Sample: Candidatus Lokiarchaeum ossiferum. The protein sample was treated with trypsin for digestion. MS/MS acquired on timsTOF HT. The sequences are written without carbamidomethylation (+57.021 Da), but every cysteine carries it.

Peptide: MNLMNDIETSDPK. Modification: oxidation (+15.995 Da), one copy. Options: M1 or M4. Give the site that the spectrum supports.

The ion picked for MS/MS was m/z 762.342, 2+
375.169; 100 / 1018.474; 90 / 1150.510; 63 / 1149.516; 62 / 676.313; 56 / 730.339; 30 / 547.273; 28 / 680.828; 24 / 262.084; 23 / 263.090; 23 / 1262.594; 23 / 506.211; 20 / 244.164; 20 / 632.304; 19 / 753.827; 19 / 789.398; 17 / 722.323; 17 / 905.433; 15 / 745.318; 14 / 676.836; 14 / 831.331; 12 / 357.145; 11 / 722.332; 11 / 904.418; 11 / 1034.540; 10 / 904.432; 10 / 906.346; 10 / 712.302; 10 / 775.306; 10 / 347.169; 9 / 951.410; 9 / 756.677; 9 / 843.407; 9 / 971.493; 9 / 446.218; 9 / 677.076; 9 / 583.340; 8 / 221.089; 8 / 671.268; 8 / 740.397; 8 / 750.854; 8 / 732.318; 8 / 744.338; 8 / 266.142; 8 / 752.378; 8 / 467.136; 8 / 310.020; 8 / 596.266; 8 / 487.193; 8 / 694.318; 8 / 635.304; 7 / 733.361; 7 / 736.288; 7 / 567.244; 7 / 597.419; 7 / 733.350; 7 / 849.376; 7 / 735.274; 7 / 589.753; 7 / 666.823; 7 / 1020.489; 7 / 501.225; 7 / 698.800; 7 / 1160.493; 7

The answer is M1, corresponding to M[+15.9949]NLMNDIETSDPK. M1 fits b2 at 262.084, b3 at 375.169 and y10 at 1149.516; the alternative, M4, fails to.

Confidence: 0.99
Peak annotations: 244.164 (y2) | 446.218 (y4) | 547.273 (y5) | 676.313 (y6) | 789.398 (y7) | 904.432 (y8) | 1018.474 (y9) | 1149.516 (y10) | 1262.594 (y11) | 262.084 (b2) | 375.169 (b3) | 506.211 (b4) | 735.274 (b6) | 501.225 (y9-NH3++) | 831.331 (b7-NH3) | 347.169 (a3) | 730.339 (prec-CH4SO++) | 753.827 (prec-NH3++) | 1150.510 (y10 iso1)